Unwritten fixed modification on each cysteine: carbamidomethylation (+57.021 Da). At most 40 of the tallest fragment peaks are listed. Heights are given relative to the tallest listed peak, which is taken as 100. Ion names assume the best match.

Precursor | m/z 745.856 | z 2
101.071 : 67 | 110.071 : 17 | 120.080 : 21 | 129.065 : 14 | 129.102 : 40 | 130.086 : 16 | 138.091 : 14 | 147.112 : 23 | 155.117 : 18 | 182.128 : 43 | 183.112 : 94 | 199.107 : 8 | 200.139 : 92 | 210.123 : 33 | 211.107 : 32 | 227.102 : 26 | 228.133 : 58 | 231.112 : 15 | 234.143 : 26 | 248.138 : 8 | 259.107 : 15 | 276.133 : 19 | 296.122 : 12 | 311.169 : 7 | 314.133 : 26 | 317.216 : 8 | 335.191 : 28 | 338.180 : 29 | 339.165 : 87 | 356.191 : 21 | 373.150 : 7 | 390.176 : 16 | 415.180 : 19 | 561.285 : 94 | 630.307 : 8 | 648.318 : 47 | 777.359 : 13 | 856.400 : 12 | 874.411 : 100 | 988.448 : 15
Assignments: 147.112 [y1], 234.143 [y2], 335.191 [y3], 561.285 [y5], 648.318 [y6], 777.359 [y7], 874.411 [y8], 988.448 [y9], 228.133 [b2], 356.191 [b3], 129.102 [y1-18], 130.086 [y1-17], 630.307 [y6-18], 856.400 [y8-18], 210.123 [b2-18], 211.107 [b2-17], 338.180 [b3-18], 339.165 [b3-17], 101.071 [a1], 200.139 [a2], 199.107 [internal PE-28], 227.102 [internal PE], 248.138 [internal QF-28], 276.133 [internal QF], 296.122 [internal PES-18], 314.133 [internal PES], 390.176 [internal QFN], 415.180 [internal SPET], 120.080 [F immonium]
First choice: QVQFNPESPETSK (prob. 90%)
Bonds covered: 10 of 12
Source protein: Mitogen-activated protein kinase kinase kinase 2 (Map3k2, Q61083)
Taxon: Mus musculus
Order not shown by the fragments: Q1-V2, P9-E10

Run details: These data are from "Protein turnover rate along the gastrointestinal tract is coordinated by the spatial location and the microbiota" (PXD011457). The sample originates from Mus musculus. The proteins underwent trypsin digestion. The method of fragmentation was HCD.